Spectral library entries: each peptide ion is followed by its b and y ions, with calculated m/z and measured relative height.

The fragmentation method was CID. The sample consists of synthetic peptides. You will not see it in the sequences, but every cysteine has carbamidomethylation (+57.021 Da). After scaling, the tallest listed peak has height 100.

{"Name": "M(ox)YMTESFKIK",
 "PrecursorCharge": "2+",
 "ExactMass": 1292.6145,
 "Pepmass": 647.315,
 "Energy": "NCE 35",
 "ions": {"260.197": [8, "y2"], "311.106": [30, "b2"], "376.221": [1, "y6++"], "388.292": [7, "y3"], "426.745": [1, "y7++"], "442.146": [38, "b3"], "492.265": [13, "y8++"], "517.720": [2, "b8++"], "535.360": [10, "y4"], "543.194": [6, "b4"], "573.797": [7, "y9++"], "574.262": [7, "b9++"], "622.392": [33, "y5"], "672.237": [3, "b5"], "751.435": [29, "y6"], "759.269": [3, "b6"], "852.483": [100, "y7"], "906.337": [5, "b7"], "983.523": [92, "y8"], "1034.432": [8, "b8"], "1146.586": [9, "y9"], "1147.516": [32, "b9"]}}

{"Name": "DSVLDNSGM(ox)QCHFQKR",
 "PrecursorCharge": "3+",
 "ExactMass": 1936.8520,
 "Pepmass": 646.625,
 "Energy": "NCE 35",
 "ions": {"203.066": [1, "b2"], "216.140": [1, "y3++"], "302.135": [5, "b3"], "303.214": [1, "y2"], "358.204": [1, "y5++"], "415.219": [2, "b4"], "431.272": [1, "y3"], "438.219": [1, "y6++"], "502.248": [1, "y7++"], "530.246": [2, "b5"], "575.766": [1, "y8++"], "578.341": [1, "y4"], "604.277": [8, "y9++"], "647.793": [1, "y10++"], "680.766": [1, "b12++"], "704.814": [22, "y11++"], "715.400": [1, "y5"], "731.321": [1, "b7"], "754.301": [2, "b13++"], "762.328": [72, "y12++"], "788.342": [1, "b8"], "818.870": [100, "y13++"], "868.404": [14, "y14++"], "875.430": [1, "y6"], "882.377": [1, "b15++"], "911.920": [1, "y15++"], "935.378": [1, "b9"], "1003.489": [1, "y7"], "1063.436": [1, "b10"], "1207.546": [1, "y9"], "1223.467": [1, "b11"]}}

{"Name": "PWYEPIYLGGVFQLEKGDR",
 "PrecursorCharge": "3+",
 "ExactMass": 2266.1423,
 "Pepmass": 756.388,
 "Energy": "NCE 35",
 "ions": {"238.135": [1, "y4++"], "284.139": [15, "b2"], "290.146": [1, "y2"], "347.167": [1, "y3"], "359.198": [1, "y6++"], "423.227": [1, "y7++"], "447.203": [7, "b3"], "475.262": [3, "y4"], "496.762": [2, "y8++"], "546.296": [1, "y9++"], "574.807": [1, "y10++"], "576.245": [16, "b4"], "603.317": [4, "y11++"], "604.305": [2, "y5"], "659.859": [4, "y12++"], "673.298": [1, "b5"], "717.389": [3, "y6"], "741.391": [7, "y13++"], "786.382": [2, "b6"], "845.448": [2, "y7"], "846.459": [100, "y15++"], "949.445": [3, "b7"], "960.998": [1, "b16++"], "989.509": [1, "b17++"], "1062.530": [2, "b8"], "1085.552": [22, "y18++"], "1091.584": [1, "y9"], "1119.551": [1, "b9"], "1148.606": [1, "y10"], "1176.572": [1, "b10"], "1205.627": [4, "y11"], "1275.641": [1, "b11"], "1318.711": [2, "y12"], "1422.709": [1, "b12"], "1481.775": [1, "y13"], "1550.768": [1, "b13"], "1663.852": [1, "b14"], "1691.911": [1, "y15"], "1792.895": [1, "b15"]}}

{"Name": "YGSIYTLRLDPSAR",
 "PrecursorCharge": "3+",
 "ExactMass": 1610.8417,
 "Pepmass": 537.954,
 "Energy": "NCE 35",
 "ions": {"175.119": [1, "y1"], "215.624": [4, "y4++"], "221.092": [16, "b2"], "246.156": [1, "y2"], "273.138": [1, "y5++"], "308.124": [11, "b3"], "329.680": [2, "y6++"], "333.188": [1, "y3"], "407.730": [8, "y7++"], "421.208": [8, "b4"], "430.241": [62, "y4"], "464.272": [14, "y8++"], "477.756": [4, "b8++"], "514.796": [40, "y9++"], "534.298": [1, "b9++"], "545.268": [2, "y5"], "584.271": [4, "b5"], "591.811": [29, "b10++"], "596.328": [87, "y10++"], "640.338": [1, "b11++"], "652.870": [42, "y11++"], "658.352": [7, "y6"], "683.854": [1, "b12++"], "685.319": [1, "b6"], "696.386": [100, "y12++"], "719.372": [1, "b13++"], "724.896": [62, "y13++"], "798.403": [1, "b7"], "814.453": [1, "y7"], "927.537": [1, "y8"], "954.504": [1, "b8"], "1067.588": [1, "b9"], "1182.615": [1, "b10"], "1304.732": [1, "y11"]}}

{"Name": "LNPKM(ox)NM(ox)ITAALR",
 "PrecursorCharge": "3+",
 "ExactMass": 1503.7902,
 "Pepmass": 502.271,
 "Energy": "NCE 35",
 "ions": {"175.119": [1, "y1"], "180.124": [1, "y3++"], "227.145": [1, "b4++"], "228.134": [11, "b2"], "266.166": [1, "y5++"], "288.203": [1, "y2"], "300.662": [1, "b5++"], "325.187": [2, "b3"], "357.684": [1, "b6++"], "359.240": [1, "y3"], "396.226": [1, "y7++"], "430.277": [4, "y4"], "431.202": [5, "b7++"], "453.247": [2, "y8++"], "453.282": [2, "b4"], "487.744": [8, "b8++"], "526.765": [1, "y9++"], "531.325": [9, "y5"], "538.267": [2, "b9++"], "573.786": [2, "b10++"], "590.812": [1, "y10++"], "600.317": [1, "b5"], "609.305": [1, "b11++"], "639.339": [100, "y11++"], "644.409": [4, "y6"], "665.846": [2, "b12++"], "696.360": [3, "y12++"], "714.360": [1, "b6"], "791.444": [1, "y7"], "861.396": [1, "b7"], "905.487": [1, "y8"], "974.480": [1, "b8"], "1052.523": [1, "y9"], "1180.618": [1, "y10"]}}

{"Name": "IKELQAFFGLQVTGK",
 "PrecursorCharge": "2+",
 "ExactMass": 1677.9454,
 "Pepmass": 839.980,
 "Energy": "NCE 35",
 "ions": {"242.186": [3, "b2"], "305.182": [8, "y3"], "371.229": [19, "b3"], "404.250": [9, "y4"], "425.245": [1, "y8++"], "484.313": [8, "b4"], "489.276": [1, "b8++"], "532.309": [12, "y5"], "534.298": [2, "y10++"], "574.329": [2, "b10++"], "598.327": [4, "y11++"], "612.372": [14, "b5"], "638.358": [3, "b11++"], "645.393": [8, "y6"], "654.869": [1, "y12++"], "683.409": [20, "b6"], "702.414": [39, "y7"], "719.390": [5, "y13++"], "738.417": [4, "b13++"], "766.927": [10, "b14++"], "783.438": [33, "y14++"], "830.477": [100, "b7"], "849.483": [33, "y8"], "977.545": [26, "b8"], "996.551": [59, "y9"], "1034.567": [8, "b9"], "1067.588": [72, "y10"], "1147.651": [18, "b10"], "1195.647": [48, "y11"], "1275.710": [12, "b11"], "1308.731": [30, "y12"], "1374.778": [24, "b12"], "1437.774": [43, "y13"], "1475.826": [12, "b13"], "1532.847": [6, "b14"]}}

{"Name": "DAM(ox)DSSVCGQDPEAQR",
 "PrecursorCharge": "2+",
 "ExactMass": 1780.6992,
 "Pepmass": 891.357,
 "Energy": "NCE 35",
 "ions": {"303.178": [5, "y2"], "334.107": [3, "b3"], "374.215": [12, "y3"], "449.134": [3, "b4"], "503.257": [2, "y4"], "536.166": [6, "b5"], "580.262": [1, "y10++"], "600.310": [100, "y5"], "623.198": [6, "b6"], "667.294": [2, "y12++"], "715.337": [53, "y6"], "722.266": [15, "b7"], "724.807": [1, "y13++"], "798.325": [13, "y14++"], "833.843": [5, "y15++"], "843.396": [8, "y7"], "882.297": [22, "b8"], "900.417": [32, "y8"], "939.318": [4, "b9"], "1060.448": [77, "y9"], "1067.377": [28, "b10"], "1159.516": [17, "y10"], "1182.404": [53, "b11"], "1246.548": [15, "y11"], "1333.580": [8, "y12"], "1408.499": [11, "b13"], "1448.607": [6, "y13"], "1479.536": [9, "b14"], "1607.595": [8, "b15"]}}

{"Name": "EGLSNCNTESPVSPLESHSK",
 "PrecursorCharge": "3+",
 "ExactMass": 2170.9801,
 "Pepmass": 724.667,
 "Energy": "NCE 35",
 "ions": {"234.145": [2, "y2"], "294.143": [1, "y5++"], "300.155": [3, "b3"], "371.204": [5, "y3"], "387.187": [3, "b4"], "399.211": [47, "y7++"], "442.727": [67, "y8++"], "458.236": [14, "y4"], "492.261": [3, "y9++"], "501.230": [3, "b5"], "540.788": [91, "y10++"], "584.304": [76, "y11++"], "587.278": [11, "y5"], "648.825": [22, "y12++"], "661.261": [4, "b6"], "699.349": [28, "y13++"], "700.362": [14, "y6"], "756.370": [40, "y14++"], "775.304": [4, "b7"], "797.415": [42, "y7"], "836.386": [100, "y15++"], "876.352": [6, "b8"], "884.447": [50, "y8"], "893.407": [76, "y16++"], "936.923": [83, "y17++"], "983.516": [6, "y9"], "993.465": [7, "y18++"], "1005.394": [10, "b9"], "1013.445": [2, "b19++"], "1021.976": [3, "y19++"], "1080.568": [13, "y10"], "1092.426": [13, "b10"], "1167.600": [7, "y11"], "1189.479": [1, "b11"], "1288.547": [5, "b12"], "1296.643": [1, "y12"], "1375.579": [3, "b13"], "1397.691": [1, "y13"], "1511.734": [1, "y14"]}}

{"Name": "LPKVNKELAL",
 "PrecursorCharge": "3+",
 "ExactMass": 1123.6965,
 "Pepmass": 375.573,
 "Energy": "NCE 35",
 "ions": {"132.102": [2, "y1"], "170.123": [1, "b3++"], "203.139": [1, "y2"], "211.144": [1, "b2"], "276.679": [1, "b5++"], "287.184": [1, "y5++"], "316.223": [1, "y3"], "339.239": [1, "b3"], "340.726": [1, "b6++"], "344.205": [1, "y6++"], "393.740": [1, "y7++"], "405.248": [1, "b7++"], "438.307": [1, "b4"], "445.266": [1, "y4"], "457.787": [3, "y8++"], "461.790": [2, "b8++"], "497.308": [11, "b9++"], "506.314": [100, "y9++"], "552.350": [1, "b5"], "573.361": [1, "y5"], "680.445": [1, "b6"], "687.404": [1, "y6"], "786.472": [1, "y7"], "809.488": [1, "b7"], "914.567": [1, "y8"]}}

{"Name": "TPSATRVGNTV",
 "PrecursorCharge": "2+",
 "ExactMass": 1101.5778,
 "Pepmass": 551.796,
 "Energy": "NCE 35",
 "ions": {"199.108": [29, "b2"], "219.134": [18, "y2"], "286.140": [8, "b3"], "307.666": [1, "b6++"], "323.188": [1, "y6++"], "333.177": [5, "y3"], "357.177": [15, "b4"], "357.201": [15, "b7++"], "385.711": [14, "b8++"], "390.198": [4, "y4"], "409.230": [1, "y8++"], "442.733": [16, "b9++"], "452.746": [16, "y9++"], "458.225": [8, "b5"], "489.267": [27, "y5"], "493.257": [57, "b10++"], "501.272": [100, "y10++"], "614.326": [34, "b6"], "645.368": [21, "y6"], "713.394": [32, "b7"], "746.416": [63, "y7"], "770.416": [14, "b8"], "817.453": [28, "y8"], "884.458": [24, "b9"], "904.485": [77, "y9"], "985.506": [2, "b10"], "1001.537": [2, "y10"]}}